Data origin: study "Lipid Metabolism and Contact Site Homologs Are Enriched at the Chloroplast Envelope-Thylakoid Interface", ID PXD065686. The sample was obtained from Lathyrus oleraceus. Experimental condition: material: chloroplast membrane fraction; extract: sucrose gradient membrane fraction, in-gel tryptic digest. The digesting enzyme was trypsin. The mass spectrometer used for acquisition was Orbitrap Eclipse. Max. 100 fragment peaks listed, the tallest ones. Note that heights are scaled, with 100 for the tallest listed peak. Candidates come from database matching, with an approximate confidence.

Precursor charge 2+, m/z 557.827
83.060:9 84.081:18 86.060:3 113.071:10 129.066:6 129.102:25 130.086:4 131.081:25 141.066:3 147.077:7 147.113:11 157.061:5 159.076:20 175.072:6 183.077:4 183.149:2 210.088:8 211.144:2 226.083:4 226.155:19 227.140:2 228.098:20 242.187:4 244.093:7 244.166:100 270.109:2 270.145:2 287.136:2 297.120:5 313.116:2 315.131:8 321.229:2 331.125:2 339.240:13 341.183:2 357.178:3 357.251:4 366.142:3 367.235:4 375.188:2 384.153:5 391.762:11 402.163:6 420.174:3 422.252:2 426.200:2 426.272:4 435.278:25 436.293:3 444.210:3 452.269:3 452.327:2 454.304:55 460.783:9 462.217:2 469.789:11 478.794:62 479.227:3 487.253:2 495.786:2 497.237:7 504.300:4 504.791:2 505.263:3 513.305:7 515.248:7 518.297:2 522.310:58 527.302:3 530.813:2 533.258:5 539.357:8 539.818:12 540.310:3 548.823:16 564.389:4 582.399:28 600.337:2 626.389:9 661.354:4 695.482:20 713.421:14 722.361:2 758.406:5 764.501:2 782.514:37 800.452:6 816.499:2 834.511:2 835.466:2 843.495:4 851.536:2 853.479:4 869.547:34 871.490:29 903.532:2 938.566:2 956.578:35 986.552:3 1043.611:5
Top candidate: ASSSSLKPLPK
Certainty: 0.99
Monoisotopic mass: 1113.6394 Da; Intensity explained: 80%; Backbone bonds with an ion: 10 of 10; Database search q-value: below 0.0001; Protein match: Uncharacterized protein (KIW84_031567, A0A9D5AVE4); Location: 15-25; Observed mass: 1113.639 Da
Labelled peaks: 244.17 y_2, 478.79 y_9²⁺, 522.31 y_10²⁺, 454.30 y_4, 782.51 y_7, 956.58 y_9, 869.55 y_8, 871.49 b_9, 582.40 y_5, 435.28 y_8²⁺, 129.10 y_1-H2O, 131.08 a_2, 228.10 b_3-H2O, 695.48 y_6, 159.08 b_2, 226.16 y_2-H2O, 84.08 immonium K-NH3, 548.82 precursor-H2O²⁺, 339.24 y_3-H2O, 391.76 y_7²⁺, 469.79 y_9-H2O²⁺, 147.11 y_1, 315.13 b_4-H2O, 513.31 y_10-H2O²⁺, 147.08 internal-SS-CO, 515.25 b_6-H2O, 175.07 internal-SS, 402.16 b_5-H2O, 533.26 b_6, 157.06 internal-SS-H2O, 758.41 b_8, 1043.61 y_10, 843.50 a_9, 661.35 b_7, 357.25 y_3, 426.27 y_8-H2O²⁺, 242.19 internal-LK, 130.09 y_1-NH3, 853.48 b_9-H2O, 505.26 a_6, 141.07 b_2-H2O, 420.17 b_5, 436.29 y_4-H2O, 211.14 internal-PL, 183.15 internal-PL-CO, 452.33 internal-LKPL, 938.57 y_9-H2O, 227.14 y_2-NH3, 764.50 y_7-H2O, 851.54 y_8-H2O, 375.19 internal-SSSL